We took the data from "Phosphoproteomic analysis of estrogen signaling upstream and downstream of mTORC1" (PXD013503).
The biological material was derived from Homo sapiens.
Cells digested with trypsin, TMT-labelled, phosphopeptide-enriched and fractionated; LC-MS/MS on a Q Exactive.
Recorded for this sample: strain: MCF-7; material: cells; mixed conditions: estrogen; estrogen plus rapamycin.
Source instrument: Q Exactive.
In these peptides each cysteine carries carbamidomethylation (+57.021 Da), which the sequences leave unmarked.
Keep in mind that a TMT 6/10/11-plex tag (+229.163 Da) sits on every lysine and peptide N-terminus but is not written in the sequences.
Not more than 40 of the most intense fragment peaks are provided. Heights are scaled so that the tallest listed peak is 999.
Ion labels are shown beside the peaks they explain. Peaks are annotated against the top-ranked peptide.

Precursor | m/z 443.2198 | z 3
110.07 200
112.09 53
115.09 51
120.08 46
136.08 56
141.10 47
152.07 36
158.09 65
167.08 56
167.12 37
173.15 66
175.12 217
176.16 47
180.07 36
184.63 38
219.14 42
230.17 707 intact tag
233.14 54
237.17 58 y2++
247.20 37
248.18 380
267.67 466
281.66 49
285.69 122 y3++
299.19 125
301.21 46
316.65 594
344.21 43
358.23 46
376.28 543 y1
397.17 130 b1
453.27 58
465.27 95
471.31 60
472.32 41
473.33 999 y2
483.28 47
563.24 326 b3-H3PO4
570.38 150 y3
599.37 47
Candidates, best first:
1. S[Phospho]PS[Phospho]PPPK, very high
Share of listed intensity explained: 48% | Measured neutral mass: 1326.638 Da | Order taken from the database: P2-P4